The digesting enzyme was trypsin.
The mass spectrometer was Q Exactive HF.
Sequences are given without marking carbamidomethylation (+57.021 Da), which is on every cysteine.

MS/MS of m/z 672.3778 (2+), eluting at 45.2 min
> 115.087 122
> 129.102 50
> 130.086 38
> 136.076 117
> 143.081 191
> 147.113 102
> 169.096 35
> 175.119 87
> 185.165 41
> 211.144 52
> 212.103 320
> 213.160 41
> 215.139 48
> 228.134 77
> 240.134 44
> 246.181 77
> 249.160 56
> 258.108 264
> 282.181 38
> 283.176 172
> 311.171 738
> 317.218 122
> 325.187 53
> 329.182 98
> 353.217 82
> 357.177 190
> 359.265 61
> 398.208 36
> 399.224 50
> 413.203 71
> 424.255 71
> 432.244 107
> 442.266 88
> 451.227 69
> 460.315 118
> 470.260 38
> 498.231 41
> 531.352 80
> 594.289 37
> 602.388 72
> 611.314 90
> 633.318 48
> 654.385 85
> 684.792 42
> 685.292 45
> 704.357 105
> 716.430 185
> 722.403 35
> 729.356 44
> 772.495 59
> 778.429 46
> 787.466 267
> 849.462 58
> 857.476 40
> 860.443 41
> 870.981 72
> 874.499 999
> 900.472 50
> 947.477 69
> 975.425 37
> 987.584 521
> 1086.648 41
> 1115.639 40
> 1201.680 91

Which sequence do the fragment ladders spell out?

From precursor m/z 672.3778 and charge 2+, the neutral mass comes to 1342.741 Da.

y series, reading in from the C-terminus, initial value water plus a proton (19.018):
y1 147.113: +128.095 = K
y2 246.181: +99.068 = V
y3 359.265: +113.084 = L/I
y4 460.315: +101.050 = T
y5 531.352: +71.037 = A
y6 602.388: +71.036 = A
y7 716.430: +114.042 = N
y8 787.466: +71.036 = A
y9 874.499: +87.033 = S
y10 987.584: +113.085 = L/I
y11 1086.648: +99.064 = V
y12 1201.680: +115.032 = tentatively D
Between the last y ion and the whole peptide (MH+): 142.07 = tentatively A + A

b series from the N-terminal end, starting value H+ (1.007):
b2 143.081: +142.074 = tentatively A + A
b3 258.108: +115.027 = tentatively D
b4 357.177: +99.069 = V
b5 470.260: +113.083 = L/I

So far the sequence reads [142.074 Da][115.027 Da]VLSANAATLVK, with masses in place of the unread parts. Any L could be I.

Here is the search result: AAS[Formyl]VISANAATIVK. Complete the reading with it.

142.074: AA, 142.074 by calculation
115.027: S[Formyl], 115.027 by calculation
Whole peptide: calculated 1342.746 Da, measured 1342.741.

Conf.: 0.90
What each peak is: 115.087: a2+, 129.102: y1-H2O+, 130.086: y1-NH3+, 143.081: b2+, 147.113: y1+, 185.165: int(VI-CO), 213.160: int(VI), 215.139: int(TI), 246.181: y2+, 258.108: b3+, 329.182: a4+, 357.177: b4+, 359.265: y3+, 399.224: int(AS[Formyl]VI), 442.266: a5+, 460.315: y4+, 470.260: b5+, 531.352: y5+, 602.388: y6+, 716.430: y7+, 787.466: y8+, 857.476: y9-NH3+, 874.499: y9+, 987.584: y10+, 1086.648: y11+, 1201.680: y12+